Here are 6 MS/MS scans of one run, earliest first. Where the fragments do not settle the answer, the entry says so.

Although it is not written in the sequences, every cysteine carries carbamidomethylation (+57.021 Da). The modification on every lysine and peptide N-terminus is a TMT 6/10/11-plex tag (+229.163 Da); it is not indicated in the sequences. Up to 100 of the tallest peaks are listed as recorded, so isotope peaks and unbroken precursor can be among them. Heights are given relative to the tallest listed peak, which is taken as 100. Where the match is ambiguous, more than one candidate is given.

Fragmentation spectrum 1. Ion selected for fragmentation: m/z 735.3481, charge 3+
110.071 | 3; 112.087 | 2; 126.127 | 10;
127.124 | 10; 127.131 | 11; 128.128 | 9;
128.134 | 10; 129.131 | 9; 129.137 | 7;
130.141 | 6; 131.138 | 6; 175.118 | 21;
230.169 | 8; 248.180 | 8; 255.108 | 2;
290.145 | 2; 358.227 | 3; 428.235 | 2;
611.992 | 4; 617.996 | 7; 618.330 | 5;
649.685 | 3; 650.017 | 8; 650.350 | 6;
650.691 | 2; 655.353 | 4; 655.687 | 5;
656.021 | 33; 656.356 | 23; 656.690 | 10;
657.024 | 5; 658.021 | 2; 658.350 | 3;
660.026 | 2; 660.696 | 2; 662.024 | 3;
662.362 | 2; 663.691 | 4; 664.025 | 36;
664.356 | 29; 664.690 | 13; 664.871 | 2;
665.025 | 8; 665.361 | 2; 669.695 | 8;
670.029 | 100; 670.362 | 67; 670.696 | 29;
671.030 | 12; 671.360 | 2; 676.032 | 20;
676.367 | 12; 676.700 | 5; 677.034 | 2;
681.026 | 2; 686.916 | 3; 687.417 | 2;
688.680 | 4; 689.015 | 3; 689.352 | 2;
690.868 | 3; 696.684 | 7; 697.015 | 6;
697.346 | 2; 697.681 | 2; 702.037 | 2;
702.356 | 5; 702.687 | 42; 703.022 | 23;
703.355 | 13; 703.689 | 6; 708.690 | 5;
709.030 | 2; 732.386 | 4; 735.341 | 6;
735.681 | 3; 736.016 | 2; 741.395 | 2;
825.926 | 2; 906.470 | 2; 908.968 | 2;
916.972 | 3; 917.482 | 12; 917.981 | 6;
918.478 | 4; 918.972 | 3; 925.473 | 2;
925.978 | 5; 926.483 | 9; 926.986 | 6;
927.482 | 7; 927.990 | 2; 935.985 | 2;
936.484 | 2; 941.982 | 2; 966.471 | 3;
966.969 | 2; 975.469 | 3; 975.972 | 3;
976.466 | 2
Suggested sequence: QSMTYGGKS(+79.97)T(+79.97)VRDR
Estimated confidence: 50%
Lower-ranked matches: QSMTY(+79.97)GGKS(+79.97)TVRDR (15%); QS(+79.97)MTYGGKST(+79.97)VRDR (5%); QS(+79.97)MTYGGKS(+79.97)TVRDR (5%); something else (25%)
Matched peaks for the first candidate:
  702.687 parent-H3PO4^3
  703.022 parent-H3PO4^3 iso1
  175.118 y1
  703.355 parent-H3PO4^3 iso2
  127.131 reporter ion
  127.124 reporter ion
  126.127 reporter ion
  128.134 reporter ion
  128.128 reporter ion
  129.131 reporter ion
  230.169 cleaved tag
  129.137 reporter ion
  130.141 reporter ion
  131.138 reporter ion
  703.689 parent-H3PO4^3 iso3
  966.471 b13-H3PO4^2
  358.227 b1
  690.868 b9-H3PO4^2
  112.087 imm. R-NH3
  290.145 y2
  908.968 b12-H3PO4^2
  966.969 b13-H3PO4^2 iso1
  428.235 b2-NH3

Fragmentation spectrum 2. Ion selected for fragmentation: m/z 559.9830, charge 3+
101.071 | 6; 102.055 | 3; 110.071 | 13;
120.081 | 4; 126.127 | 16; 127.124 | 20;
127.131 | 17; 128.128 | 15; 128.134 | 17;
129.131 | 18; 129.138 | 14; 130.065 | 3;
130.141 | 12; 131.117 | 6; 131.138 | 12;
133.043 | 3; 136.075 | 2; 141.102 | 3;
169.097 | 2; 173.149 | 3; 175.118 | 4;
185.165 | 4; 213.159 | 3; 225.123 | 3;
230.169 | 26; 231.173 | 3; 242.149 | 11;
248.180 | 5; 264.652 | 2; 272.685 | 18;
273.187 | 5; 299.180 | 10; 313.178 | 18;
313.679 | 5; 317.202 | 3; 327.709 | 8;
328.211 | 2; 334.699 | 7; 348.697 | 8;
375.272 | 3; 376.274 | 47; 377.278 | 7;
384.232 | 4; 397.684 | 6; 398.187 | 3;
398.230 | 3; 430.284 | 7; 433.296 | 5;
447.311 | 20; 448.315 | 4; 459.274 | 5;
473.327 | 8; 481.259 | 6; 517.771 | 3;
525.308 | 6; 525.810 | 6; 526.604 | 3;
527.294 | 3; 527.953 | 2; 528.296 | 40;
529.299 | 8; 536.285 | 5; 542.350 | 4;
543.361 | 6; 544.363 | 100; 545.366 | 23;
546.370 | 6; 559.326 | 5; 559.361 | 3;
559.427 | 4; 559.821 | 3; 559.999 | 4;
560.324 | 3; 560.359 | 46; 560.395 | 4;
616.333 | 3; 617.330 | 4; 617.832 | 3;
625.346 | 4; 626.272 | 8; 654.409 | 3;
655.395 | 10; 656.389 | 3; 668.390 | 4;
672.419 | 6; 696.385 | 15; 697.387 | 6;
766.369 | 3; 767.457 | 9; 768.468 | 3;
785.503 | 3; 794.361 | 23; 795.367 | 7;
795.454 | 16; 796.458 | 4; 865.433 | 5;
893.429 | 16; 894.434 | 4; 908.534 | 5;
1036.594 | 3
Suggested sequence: TGAS(+79.97)PAVLQPAK
Estimated confidence: 99%
Theoretical neutral mass: 1676.9268 Da
Bond coverage: 8 of 11
Order not fixed by the main ion series: T1-A3, P5-A6
Matched peaks:
  544.363 y3
  376.274 y1
  528.296 b4-H3PO4
  230.169 cleaved tag
  545.366 y3 iso1
  794.361 b6
  447.311 y2
  127.124 reporter ion
  129.131 reporter ion
  272.685 y3^2
  127.131 reporter ion
  128.134 reporter ion
  795.454 b7-H3PO4
  126.127 reporter ion
  893.429 b7
  128.128 reporter ion
  696.385 b6-H3PO4
  129.138 reporter ion
  130.141 reporter ion
  131.138 reporter ion
  242.149 int(LQ)
  655.395 y4-NH3
  529.299 b4-H3PO4 iso1
  626.272 b4
  795.367 b6 iso1
  377.278 y1 iso1
  430.284 y2-NH3
  101.071 imm. Q
  672.419 y4
  697.387 b6-H3PO4 iso1
  546.370 y3 iso2
  273.187 y3^2 iso1
  908.534 b8-H3PO4
  865.433 a7
  459.274 b3
  625.346 b5-H3PO4
  796.458 b7-H3PO4 iso1
  894.434 b7 iso1
  448.315 y2 iso1
  185.165 int(VL-CO)
  213.159 int(VL)
  231.173 cleaved tag iso1
  766.369 a6
  785.503 y5
  654.409 y4-H2O
  1036.594 b9-H3PO4
  141.102 int(PA-CO)
  169.097 int(PA)

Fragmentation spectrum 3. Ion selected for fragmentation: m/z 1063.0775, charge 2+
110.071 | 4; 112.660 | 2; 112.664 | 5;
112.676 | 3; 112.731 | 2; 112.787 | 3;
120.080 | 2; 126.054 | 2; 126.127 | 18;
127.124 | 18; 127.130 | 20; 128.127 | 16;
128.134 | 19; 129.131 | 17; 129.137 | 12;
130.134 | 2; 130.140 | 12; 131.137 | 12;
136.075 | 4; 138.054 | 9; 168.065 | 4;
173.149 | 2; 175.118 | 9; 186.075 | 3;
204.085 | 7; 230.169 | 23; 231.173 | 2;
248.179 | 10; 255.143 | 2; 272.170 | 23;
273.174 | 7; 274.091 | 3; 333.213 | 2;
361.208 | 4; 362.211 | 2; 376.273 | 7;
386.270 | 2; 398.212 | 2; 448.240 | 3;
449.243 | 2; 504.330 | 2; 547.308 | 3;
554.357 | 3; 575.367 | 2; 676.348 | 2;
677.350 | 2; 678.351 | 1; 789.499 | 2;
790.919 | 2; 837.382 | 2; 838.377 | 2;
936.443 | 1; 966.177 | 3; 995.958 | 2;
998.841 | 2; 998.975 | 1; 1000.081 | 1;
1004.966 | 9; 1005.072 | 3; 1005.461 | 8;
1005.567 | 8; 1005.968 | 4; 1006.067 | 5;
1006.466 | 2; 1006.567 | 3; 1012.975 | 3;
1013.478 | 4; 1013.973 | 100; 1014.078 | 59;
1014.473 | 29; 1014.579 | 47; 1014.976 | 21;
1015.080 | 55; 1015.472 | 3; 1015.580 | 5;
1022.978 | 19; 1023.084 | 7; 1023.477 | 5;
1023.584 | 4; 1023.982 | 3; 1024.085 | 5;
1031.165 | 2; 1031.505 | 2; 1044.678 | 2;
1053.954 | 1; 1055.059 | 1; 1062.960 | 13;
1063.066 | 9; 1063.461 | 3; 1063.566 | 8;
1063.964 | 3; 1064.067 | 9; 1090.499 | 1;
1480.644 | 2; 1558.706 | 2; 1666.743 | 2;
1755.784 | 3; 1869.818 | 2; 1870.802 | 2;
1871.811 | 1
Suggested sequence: RVS(+79.97)QEANLETLAQK
Estimated confidence: 98%
Theoretical neutral mass: 2124.1346 Da
Bond coverage: 5 of 13
Order not fixed by the main ion series: V2-E9, T10-L11
Matched peaks:
  1014.078 parent-H3PO4^2
  1015.080 parent-H3PO4^2 iso2
  1014.579 parent-H3PO4^2 iso1
  230.169 cleaved tag
  127.130 reporter ion
  128.134 reporter ion
  126.127 reporter ion
  127.124 reporter ion
  129.131 reporter ion
  128.127 reporter ion
  129.137 reporter ion
  131.137 reporter ion
  130.140 reporter ion
  1064.067 parent^2 iso2
  1063.066 parent^2
  1063.566 parent^2 iso1
  376.273 y1
  1015.580 parent-H3PO4^2 iso3
  554.357 b3-H3PO4
  231.173 cleaved tag iso1
  386.270 b1
  575.367 y3
  130.134 reporter ion
  504.330 y2
  789.499 y5

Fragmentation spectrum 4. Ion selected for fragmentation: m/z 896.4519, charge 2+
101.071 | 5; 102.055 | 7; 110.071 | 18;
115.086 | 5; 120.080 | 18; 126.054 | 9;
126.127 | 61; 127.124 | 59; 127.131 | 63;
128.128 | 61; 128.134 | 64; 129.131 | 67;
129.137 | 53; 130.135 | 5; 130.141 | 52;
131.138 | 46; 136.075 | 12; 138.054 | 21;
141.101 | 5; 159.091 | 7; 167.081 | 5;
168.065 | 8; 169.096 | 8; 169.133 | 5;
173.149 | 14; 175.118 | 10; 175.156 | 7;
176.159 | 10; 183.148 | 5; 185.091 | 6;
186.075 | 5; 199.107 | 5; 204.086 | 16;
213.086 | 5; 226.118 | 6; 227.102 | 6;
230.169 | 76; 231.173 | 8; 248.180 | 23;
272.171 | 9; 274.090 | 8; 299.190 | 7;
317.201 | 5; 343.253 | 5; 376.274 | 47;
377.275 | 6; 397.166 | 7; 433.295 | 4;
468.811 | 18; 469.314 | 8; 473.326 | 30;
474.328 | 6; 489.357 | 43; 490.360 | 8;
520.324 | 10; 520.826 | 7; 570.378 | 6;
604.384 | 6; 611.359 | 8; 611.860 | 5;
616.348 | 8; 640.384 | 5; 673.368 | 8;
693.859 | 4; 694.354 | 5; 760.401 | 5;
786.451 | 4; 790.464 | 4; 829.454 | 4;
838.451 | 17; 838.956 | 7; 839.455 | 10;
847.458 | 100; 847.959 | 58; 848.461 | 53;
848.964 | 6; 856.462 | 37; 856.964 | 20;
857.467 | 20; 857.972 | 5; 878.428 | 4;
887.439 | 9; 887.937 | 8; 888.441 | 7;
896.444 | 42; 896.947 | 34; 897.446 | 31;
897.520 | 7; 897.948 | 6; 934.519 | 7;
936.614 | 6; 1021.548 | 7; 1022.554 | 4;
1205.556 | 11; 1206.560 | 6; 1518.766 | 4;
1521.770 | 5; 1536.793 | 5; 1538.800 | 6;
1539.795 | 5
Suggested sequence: S(+79.97)SSSLSGSWDIK
Estimated confidence: 70%
Lower-ranked matches: SS(+79.97)SSLSGSWDIK (20%)
Matched peaks for the first candidate:
  847.458 parent-H3PO4^2
  230.169 cleaved tag
  129.131 reporter ion
  128.134 reporter ion
  127.131 reporter ion
  128.128 reporter ion
  126.127 reporter ion
  127.124 reporter ion
  847.959 parent-H3PO4^2 iso1
  848.461 parent-H3PO4^2 iso2
  129.137 reporter ion
  130.141 reporter ion
  376.274 y1
  131.138 reporter ion
  489.357 y2
  896.444 parent^2
  896.947 parent^2 iso1
  897.446 parent^2 iso2
  1205.556 b10-H3PO4
  887.439 parent-H2O^2
  490.360 y2 iso1
  231.173 cleaved tag iso1
  673.368 b5-H3PO4
  887.937 parent-H2O^2 iso1
  159.091 imm. W
  934.519 y6
  1021.548 y7
  397.166 b1
  888.441 parent-H2O^2 iso2
  848.964 parent-H3PO4^2 iso3
  897.948 parent^2 iso3
  1206.560 b10-H3PO4 iso1
  377.275 y1 iso1
  604.384 y3
  760.401 b6-H3PO4
  130.135 reporter ion
  1022.554 y7 iso1
  790.464 y4

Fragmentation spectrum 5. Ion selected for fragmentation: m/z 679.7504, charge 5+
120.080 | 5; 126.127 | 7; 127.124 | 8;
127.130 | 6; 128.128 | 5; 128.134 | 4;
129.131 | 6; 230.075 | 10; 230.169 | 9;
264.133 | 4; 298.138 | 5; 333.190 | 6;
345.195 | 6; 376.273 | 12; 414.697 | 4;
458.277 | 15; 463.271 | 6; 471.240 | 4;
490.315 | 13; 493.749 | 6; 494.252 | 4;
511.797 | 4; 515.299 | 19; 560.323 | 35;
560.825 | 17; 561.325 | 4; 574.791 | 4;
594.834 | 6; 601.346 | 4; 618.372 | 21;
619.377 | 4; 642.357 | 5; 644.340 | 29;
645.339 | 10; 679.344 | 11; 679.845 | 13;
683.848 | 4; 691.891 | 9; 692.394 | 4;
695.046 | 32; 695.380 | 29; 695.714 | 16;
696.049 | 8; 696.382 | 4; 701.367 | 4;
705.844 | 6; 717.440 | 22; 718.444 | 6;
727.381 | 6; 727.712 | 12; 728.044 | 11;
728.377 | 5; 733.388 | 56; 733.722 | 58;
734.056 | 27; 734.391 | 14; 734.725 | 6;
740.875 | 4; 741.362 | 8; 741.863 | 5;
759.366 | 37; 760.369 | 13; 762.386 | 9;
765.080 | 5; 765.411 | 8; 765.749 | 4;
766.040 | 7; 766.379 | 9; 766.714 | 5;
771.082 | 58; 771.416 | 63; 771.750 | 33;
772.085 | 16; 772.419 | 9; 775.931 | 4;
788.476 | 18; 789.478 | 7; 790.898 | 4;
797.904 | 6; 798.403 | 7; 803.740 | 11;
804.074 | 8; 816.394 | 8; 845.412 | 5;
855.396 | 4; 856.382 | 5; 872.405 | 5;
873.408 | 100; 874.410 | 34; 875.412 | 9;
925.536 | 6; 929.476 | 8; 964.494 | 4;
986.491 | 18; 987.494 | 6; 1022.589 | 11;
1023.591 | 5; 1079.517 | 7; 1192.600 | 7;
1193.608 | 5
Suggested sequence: DLGEDNILDGTFARPAPPS(+79.97)PPHAVQNK
Estimated confidence: 99%
Theoretical neutral mass: 3393.7124 Da
Bond coverage: 18 of 26
Order not fixed by the main ion series: G10-A16, P17-S19
Matched peaks:
  873.408 b6
  759.366 b5
  560.323 y8^2
  874.410 b6 iso1
  644.340 b4
  717.440 y4
  618.372 y3
  515.299 b3
  986.491 b7
  788.476 y5
  560.825 y8^2 iso1
  458.277 b2
  490.315 y2
  760.369 b5 iso1
  727.712 y18^3
  376.273 y1
  1022.589 y7
  803.740 y20^3
  728.044 y18^3 iso1
  645.339 b4 iso1
  230.075 int(DN)
  766.379 y19^3 iso1
  875.412 b6 iso2
  691.891 y11-H3PO4^2
  230.169 cleaved tag
  929.476 y15-H2O^2
  127.124 reporter ion
  741.362 b5-H2O
  804.074 y20^3 iso1
  766.040 y19^3
  126.127 reporter ion
  789.478 y5 iso1
  345.195 b1
  987.494 b7 iso1
  127.130 reporter ion
  925.536 y6
  594.834 y9-H3PO4^2
  718.444 y4 iso1
  129.131 reporter ion
  463.271 y6^2
  845.412 a6
  728.377 y18^3 iso2
  1023.591 y7 iso1
  856.382 b6-NH3
  766.714 y19^3 iso2
  120.080 imm. F
  128.128 reporter ion
  619.377 y3 iso1
  561.325 y8^2 iso2
  775.931 y13-H3PO4^2
  128.134 reporter ion
  692.394 y11-H3PO4^2 iso1
  740.875 y11^2
  511.797 y7^2
  855.396 b6-H2O
  601.346 y3-NH3

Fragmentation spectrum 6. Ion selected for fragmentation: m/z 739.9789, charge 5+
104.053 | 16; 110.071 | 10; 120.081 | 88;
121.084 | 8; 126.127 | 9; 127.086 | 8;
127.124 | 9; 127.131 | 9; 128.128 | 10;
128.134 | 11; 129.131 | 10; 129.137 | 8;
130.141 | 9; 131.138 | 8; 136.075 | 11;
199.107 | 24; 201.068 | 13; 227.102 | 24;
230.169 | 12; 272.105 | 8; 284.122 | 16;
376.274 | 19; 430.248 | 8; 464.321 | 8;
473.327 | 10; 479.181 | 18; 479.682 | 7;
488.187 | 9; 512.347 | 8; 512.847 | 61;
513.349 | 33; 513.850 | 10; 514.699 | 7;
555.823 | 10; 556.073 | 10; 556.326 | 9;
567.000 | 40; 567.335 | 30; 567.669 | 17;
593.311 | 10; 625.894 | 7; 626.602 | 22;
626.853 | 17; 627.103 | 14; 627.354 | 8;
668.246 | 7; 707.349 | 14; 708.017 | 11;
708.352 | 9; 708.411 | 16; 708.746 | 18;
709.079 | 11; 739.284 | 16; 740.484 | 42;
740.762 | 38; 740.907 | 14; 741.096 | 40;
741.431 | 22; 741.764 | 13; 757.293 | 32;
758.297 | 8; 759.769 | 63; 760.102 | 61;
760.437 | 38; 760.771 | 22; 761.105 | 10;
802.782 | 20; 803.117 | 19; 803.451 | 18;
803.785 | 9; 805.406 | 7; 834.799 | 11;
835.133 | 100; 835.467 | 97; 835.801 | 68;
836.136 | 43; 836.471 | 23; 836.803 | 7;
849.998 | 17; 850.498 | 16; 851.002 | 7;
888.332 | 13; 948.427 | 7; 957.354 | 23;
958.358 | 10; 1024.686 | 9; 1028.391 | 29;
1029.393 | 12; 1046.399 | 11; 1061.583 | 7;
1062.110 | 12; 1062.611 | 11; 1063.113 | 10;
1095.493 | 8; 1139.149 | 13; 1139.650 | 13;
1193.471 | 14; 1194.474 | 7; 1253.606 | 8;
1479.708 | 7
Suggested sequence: DS(+79.97)SSAMSAFPEGPPVLDYREPEPPPKK
Estimated confidence: 70%
Lower-ranked matches: DSS(+79.97)SAMSAFPEGPPVLDYREPEPPPKK (20%); DSSS(+79.97)AMSAFPEGPPVLDYREPEPPPKK (5%)
Matched peaks for the first candidate:
  835.133 y18^3
  835.467 y18^3 iso1
  120.081 imm. F
  835.801 y18^3 iso2
  759.769 y16^3
  512.847 y5^2
  760.102 y16^3 iso1
  836.136 y18^3 iso3
  567.000 y10^3
  760.437 y16^3 iso2
  513.349 y5^2 iso1
  757.293 b5
  567.335 y10^3 iso1
  1028.391 b8-H2O
  227.102 int(PE)
  199.107 int(PE-CO)
  957.354 b7-H2O
  760.771 y16^3 iso3
  802.782 y17^3
  803.117 y17^3 iso1
  376.274 y1
  708.746 y14^3 iso1
  803.451 y17^3 iso2
  849.998 y10^2
  567.669 y10^3 iso2
  850.498 y10^2 iso1
  708.411 y14^3
  284.122 int(PEG)
  104.053 imm. M
  1193.471 b9
  1139.650 y16^2 iso1
  888.332 b6
  1139.149 y16^2
  230.169 cleaved tag
  1062.110 y14^2
  1029.393 b8-H2O iso1
  1062.611 y14^2 iso1
  709.079 y14^3 iso2
  136.075 imm. Y
  128.134 reporter ion
  1046.399 b8
  1063.113 y14^2 iso2
  128.128 reporter ion
  513.850 y5^2 iso2
  129.131 reporter ion
  958.358 b7-H2O iso1
  130.141 reporter ion
  127.131 reporter ion
  1024.686 y5
  126.127 reporter ion
  127.124 reporter ion
  803.785 y17^3 iso3
  121.084 imm. F iso1
  129.137 reporter ion
  131.138 reporter ion
  1095.493 b9-H3PO4
  758.297 b5 iso1
  464.321 y4^2
  948.427 b8-H3PO4
  668.246 b4-H2O
  851.002 y10^2 iso2
  1194.474 b9 iso1
  625.894 y7^2

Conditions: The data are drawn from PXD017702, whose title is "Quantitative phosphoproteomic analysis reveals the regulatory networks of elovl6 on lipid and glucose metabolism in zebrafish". Material from Danio rerio was analysed. Digested with trypsin. Data were collected with HCD fragmentation on Q Exactive Plus.